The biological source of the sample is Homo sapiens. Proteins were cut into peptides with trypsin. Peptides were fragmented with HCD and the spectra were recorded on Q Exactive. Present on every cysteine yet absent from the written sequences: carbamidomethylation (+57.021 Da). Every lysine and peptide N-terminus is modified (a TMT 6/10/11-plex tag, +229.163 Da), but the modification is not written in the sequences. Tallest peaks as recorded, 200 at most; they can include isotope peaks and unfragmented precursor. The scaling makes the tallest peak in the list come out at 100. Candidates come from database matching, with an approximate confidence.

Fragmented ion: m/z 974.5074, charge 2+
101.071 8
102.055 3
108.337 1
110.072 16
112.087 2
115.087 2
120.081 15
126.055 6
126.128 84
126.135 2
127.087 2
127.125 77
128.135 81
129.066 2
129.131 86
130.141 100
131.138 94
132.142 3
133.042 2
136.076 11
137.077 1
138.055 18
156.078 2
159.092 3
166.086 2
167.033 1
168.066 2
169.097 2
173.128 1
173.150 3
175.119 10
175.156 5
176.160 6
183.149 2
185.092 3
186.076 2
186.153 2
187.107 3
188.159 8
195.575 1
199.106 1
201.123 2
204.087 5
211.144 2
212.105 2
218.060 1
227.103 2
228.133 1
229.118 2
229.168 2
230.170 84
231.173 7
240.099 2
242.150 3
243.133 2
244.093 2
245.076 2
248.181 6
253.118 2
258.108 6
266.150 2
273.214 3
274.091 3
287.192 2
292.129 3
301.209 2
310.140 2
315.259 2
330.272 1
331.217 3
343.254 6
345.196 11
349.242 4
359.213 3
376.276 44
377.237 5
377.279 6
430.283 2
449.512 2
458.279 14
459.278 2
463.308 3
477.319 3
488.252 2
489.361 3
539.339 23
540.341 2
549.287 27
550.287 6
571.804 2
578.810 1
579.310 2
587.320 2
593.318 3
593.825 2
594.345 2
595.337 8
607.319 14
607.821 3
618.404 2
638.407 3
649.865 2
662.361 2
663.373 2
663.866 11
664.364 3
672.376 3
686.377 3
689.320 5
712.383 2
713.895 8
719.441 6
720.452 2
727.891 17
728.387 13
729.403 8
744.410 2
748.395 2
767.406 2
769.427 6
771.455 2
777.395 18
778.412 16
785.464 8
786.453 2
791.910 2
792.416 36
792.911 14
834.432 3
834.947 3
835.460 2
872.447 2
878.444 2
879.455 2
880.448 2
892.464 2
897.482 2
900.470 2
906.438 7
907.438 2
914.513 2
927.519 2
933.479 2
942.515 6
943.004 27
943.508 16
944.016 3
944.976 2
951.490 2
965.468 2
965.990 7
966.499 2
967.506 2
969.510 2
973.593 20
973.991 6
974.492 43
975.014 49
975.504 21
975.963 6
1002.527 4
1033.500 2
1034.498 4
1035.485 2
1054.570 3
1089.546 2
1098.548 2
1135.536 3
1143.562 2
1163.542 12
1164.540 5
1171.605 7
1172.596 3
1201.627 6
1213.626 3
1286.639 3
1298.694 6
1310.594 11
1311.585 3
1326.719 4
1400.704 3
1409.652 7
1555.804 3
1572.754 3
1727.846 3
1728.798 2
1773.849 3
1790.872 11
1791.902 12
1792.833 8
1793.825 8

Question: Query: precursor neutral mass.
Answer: 1947.000 Da, where the mass equals 2 times (m/z − 1.00728).

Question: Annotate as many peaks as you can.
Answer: 101.071 -> Imm-Q, 102.055 -> Imm-E, 120.081 -> Imm-F, 126.128 -> tag reporter, 126.135 -> tag reporter, 127.125 -> tag reporter, 128.135 -> tag reporter, 129.131 -> tag reporter, 130.141 -> tag reporter, 131.138 -> tag reporter, 132.142 -> tag reporter M+1, 136.076 -> Imm-Y, 137.077 -> Imm-Y M+1, 230.170 -> tag ion, 231.173 -> tag ion M+1, 349.242 -> a1, 376.276 -> y1, 377.237 -> b1, 377.279 -> y1 M+1, 539.339 -> y2, 540.341 -> y2 M+1, 549.287 -> b3, 550.287 -> b3 M+1, 638.407 -> y3, 662.361 -> b4, 777.395 -> b5, 785.464 -> y4, 878.444 -> a6, 879.455 -> a6 M+1, 897.482 -> y5-NH3, 906.438 -> b6, 907.438 -> b6 M+1, 914.513 -> y5, 965.990 -> prec-NH3^2, 966.499 -> prec-NH3^2 M+1, 1034.498 -> b7, 1163.542 -> b8, 1164.540 -> b8 M+1, 1171.605 -> y7, 1286.639 -> y8, 1310.594 -> b9, 1409.652 -> b10, 1572.754 -> b11

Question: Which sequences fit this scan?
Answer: FGDLDEQEFVYK 99%